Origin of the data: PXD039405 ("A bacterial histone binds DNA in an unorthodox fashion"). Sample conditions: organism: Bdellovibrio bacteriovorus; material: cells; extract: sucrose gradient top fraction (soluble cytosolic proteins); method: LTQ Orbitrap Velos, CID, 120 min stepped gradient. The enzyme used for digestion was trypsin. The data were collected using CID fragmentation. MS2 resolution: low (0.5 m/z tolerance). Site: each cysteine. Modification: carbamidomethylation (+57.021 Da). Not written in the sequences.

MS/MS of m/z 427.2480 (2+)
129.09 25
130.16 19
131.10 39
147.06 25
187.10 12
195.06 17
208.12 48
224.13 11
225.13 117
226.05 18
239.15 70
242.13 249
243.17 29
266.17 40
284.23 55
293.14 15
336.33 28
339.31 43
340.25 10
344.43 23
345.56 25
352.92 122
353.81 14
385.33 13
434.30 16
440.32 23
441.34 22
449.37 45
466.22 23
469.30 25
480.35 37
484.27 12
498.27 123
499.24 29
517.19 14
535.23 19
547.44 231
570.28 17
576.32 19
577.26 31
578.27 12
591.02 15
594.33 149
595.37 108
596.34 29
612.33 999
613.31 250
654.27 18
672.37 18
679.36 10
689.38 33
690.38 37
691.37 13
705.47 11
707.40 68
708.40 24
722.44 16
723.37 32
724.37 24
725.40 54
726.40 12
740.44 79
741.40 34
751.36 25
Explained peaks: 129.09 is y(1)-H2O, 147.06 is y(1), 225.13 is b(2)-NH3, 242.13 is b(2), 266.17 is y(2)-H2O, 284.23 is y(2), 339.31 is b(3)-NH3, 469.30 is b(4), 480.35 is y(4)-H2O, 498.27 is y(4), 499.24 is y(4) 13C, 594.33 is y(5)-H2O, 612.33 is y(5), 613.31 is y(5) 13C, 689.38 is b(6)-H2O, 690.38 is b(6)-NH3, 691.37 is b(6)-NH3 13C, 707.40 is b(6), 708.40 is b(6) 13C, 723.37 is y(6)-NH3, 740.44 is y(6), 741.40 is y(6) 13C
Proposed peptides:
1. LQNLTHK (prob. 0.99)
Elemental formula: C37H64N12O11; Mass error: -0.4 ppm; Share of listed intensity explained: 65%; Backbone bonds with an ion: 6 of 6; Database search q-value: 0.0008; Protein match: Chaperone protein DnaK (dnaK, Q6MNF8); Protein's organism: Bdellovibrio bacteriovorus; Order not fixed by the main ion series: none